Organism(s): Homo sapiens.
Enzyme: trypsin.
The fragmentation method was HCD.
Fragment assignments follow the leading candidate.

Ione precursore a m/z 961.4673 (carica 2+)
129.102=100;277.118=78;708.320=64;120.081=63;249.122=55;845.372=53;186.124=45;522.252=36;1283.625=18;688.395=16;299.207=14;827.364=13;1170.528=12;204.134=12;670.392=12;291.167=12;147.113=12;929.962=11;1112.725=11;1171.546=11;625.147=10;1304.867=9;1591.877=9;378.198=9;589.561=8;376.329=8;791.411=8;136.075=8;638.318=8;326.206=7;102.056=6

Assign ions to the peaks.
147.113 -> y1 +K; 204.134 -> y2 +G; 291.167 -> y3 +S; 378.198 -> y4 +S; 522.252 -> y6 +GS; 708.320 -> y8 +GE; 845.372 -> y9 +H; 277.118 -> b2 +FE; 129.102 -> y1-H2O; 186.124 -> y2-H2O; 827.364 -> y9-H2O; 1283.625 -> y13-CH4SO; 670.392 -> b6-H2O; 249.122 -> a2; 299.207 -> int(LGK); 102.056 -> immonium E; 120.081 -> immonium F

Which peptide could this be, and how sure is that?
{"FELGKLM[+15.9949]ELHGEGSSSGK": "99%"}